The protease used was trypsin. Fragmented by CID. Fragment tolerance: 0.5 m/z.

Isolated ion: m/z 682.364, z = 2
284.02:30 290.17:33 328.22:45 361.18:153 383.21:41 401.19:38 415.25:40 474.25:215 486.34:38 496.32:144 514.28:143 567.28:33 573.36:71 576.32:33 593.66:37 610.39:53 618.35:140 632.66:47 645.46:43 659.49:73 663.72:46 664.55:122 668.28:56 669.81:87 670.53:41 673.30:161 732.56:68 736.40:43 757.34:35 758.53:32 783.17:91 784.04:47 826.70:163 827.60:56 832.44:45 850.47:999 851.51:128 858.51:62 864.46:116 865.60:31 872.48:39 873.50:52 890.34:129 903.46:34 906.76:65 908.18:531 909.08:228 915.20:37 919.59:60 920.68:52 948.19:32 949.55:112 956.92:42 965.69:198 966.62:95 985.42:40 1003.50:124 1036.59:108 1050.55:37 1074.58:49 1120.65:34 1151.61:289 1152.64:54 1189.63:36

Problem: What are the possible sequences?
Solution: VLDSVYNVIADR (99%)

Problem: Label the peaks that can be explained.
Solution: 290.17 y2+ | 361.18 y3+ | 474.25 y4+ | 573.36 y5+ | 850.47 y7+ | 949.55 y8+ | 1036.59 y9+ | 1151.61 y10+ | 576.32 y10++ | 328.22 b3+ | 415.25 b4+ | 514.28 b5+ | 890.34 b8+ | 1003.50 b9+ | 1074.58 b10+ | 1189.63 b11+ | 832.44 y7-H2O+ | 496.32 b5-H2O+ | 872.48 b8-H2O+ | 873.50 b8-NH3+ | 486.34 a5+ | 673.30 precursor-H2O++ | 851.51 y7+ iso1 | 1152.64 y10+ iso1

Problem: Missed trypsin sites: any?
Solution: Zero missed sites.

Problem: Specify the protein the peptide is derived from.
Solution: Histidine biosynthesis bifunctional protein HisIE (hisI, A0A1M5ZGB8, Butyrivibrio fibrisolvens), residues 368 to 379.

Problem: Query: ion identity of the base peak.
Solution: The signal at m/z 850.47 corresponds to y7+, namely the last 7 residues (YNVIADR), charge 1+.